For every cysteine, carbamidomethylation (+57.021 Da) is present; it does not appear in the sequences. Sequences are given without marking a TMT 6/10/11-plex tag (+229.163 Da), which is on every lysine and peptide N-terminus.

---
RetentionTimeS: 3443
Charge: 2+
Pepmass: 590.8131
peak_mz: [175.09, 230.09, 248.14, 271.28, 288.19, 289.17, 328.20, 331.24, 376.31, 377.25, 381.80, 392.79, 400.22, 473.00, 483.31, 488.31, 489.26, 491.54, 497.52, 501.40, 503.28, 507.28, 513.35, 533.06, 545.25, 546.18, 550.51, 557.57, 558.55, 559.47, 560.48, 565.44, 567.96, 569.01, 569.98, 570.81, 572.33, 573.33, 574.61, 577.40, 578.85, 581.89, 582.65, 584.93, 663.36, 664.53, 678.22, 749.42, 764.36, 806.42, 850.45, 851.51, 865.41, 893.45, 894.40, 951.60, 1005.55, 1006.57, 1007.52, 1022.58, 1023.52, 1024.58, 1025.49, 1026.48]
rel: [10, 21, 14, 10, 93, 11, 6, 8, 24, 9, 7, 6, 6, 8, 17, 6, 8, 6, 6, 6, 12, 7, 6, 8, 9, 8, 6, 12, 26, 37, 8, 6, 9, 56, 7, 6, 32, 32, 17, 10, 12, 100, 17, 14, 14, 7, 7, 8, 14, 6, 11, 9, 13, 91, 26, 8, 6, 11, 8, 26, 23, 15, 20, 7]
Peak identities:
  175.09 y1
  271.28 y2-NH3
  288.19 y2
  331.24 b1
  400.22 y3-NH3
  501.40 y4-NH3
  503.28 b3
  581.89 precursor-H2O++
  663.36 b4
  664.53 b4 isotope
  678.22 y5
  749.42 y6
  764.36 b5
  850.45 y7
  893.45 b6
  894.40 b6 isotope
  1006.57 b7
  1007.52 b7 isotope
Likeliest peptide: TTACTELR
Confidence in the match: firm
Modifications: only the fixed ones | Formula: C45[13C]4H86N13[15N]O17S | Monoisotopic mass: 1179.6121 Da | Share of listed intensity explained: 41% | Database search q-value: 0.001 | From protein: ATPase family AAA domain-containing protein 2 (ATAD2, Q6PL18) | Measured neutral mass: 1179.612 Da | Order not shown by the fragments: none

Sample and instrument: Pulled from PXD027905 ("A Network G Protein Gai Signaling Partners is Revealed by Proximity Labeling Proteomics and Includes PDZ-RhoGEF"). Species: Homo sapiens. Enzymatic digestion was performed using trypsin. Setup: Orbitrap Fusion, CID. Fragments were measured at unit resolution, so match them within 0.5 m/z.